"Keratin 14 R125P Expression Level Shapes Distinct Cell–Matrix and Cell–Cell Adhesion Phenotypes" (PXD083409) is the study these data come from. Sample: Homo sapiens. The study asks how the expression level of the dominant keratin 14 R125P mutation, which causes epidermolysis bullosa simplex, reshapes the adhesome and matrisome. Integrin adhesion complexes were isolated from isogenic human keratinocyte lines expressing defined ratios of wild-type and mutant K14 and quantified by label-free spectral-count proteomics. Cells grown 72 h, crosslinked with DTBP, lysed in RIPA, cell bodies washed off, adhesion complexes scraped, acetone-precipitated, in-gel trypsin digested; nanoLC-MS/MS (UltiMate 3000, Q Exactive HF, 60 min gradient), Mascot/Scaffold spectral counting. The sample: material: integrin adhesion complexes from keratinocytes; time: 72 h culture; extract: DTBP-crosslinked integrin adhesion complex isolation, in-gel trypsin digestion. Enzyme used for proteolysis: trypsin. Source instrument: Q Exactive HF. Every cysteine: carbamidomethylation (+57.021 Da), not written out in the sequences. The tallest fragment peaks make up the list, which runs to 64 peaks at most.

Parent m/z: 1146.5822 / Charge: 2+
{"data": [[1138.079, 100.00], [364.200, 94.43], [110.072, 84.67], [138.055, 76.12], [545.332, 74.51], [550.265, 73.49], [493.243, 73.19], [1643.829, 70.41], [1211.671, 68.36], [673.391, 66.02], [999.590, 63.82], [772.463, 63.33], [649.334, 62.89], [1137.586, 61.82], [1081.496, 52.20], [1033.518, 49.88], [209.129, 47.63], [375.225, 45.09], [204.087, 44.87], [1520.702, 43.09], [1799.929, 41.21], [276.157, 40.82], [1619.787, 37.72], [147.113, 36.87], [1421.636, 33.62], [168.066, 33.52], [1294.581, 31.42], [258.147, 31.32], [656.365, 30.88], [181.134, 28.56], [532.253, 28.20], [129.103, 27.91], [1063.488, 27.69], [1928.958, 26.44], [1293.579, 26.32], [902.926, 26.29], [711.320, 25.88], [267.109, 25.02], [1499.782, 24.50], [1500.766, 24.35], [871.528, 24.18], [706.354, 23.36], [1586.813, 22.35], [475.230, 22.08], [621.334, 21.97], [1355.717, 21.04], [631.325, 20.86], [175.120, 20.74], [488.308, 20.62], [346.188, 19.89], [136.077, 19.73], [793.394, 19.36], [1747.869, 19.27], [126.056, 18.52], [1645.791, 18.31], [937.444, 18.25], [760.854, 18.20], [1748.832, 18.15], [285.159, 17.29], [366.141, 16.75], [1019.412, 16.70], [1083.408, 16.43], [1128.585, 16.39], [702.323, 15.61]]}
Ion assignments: 147.11 -> y1 +K; 276.16 -> y2 +E; 375.23 -> y3 +V; 488.31 -> y4 +L; 545.33 -> y5 +G; 673.39 -> y6 +Q; 772.46 -> y7 +V; 871.53 -> y8 +V; 999.59 -> y10 +GA; 1211.67 -> y12 +PD; 1355.72 -> y14 +GS; 1499.78 -> y16 +GS; 1586.81 -> y17 +S; 1643.83 -> y18 +G; 1799.93 -> y20 +GV; 1928.96 -> y21 +E; 1033.52 -> y22++ +H; 364.20 -> b3 +(ac)-ALH; 493.24 -> b4 +E; 550.27 -> b5 +G; 649.33 -> b6 +V; 706.35 -> b7 +G; 793.39 -> b8 +S; 937.44 -> b10 +GS; 1081.50 -> b12 +GS; 1293.58 -> b14 +PD; 1421.64 -> b16 +GA; 711.32 -> b16++; 1520.70 -> b17 +V; 760.85 -> b17++; 1619.79 -> b18 +V; 902.93 -> b20++ +QG; 129.10 -> y1-H2O; 258.15 -> y2-H2O; 656.37 -> y6-NH3; 209.13 -> b2-H2O; 346.19 -> b3-H2O; 475.23 -> b4-H2O; 532.25 -> b5-H2O; 631.33 -> b6-H2O; 1063.49 -> b12-H2O; 702.32 -> b16-H2O++; 621.33 -> a6; 1137.59 -> prec-H2O++; 1138.08 -> prec-NH3++; 267.11 -> int. HE; 285.16 -> int. VQG; 110.07 -> immonium H; 1294.58 -> b14 isotope
Putative IDs:
1. (ac)-ALHEGVGSGSGSPDGAVVQGLVEK | 85%
2. another sequence or form | 15%
Intensity explained: 84%; Backbone bonds with an ion: 18 of 23; Species: Homo sapiens; Precursor neutral mass: 2291.150 Da; Order not shown by the fragments: A1-L2, G9-S10, G11-S12, P13-D14, G15-A16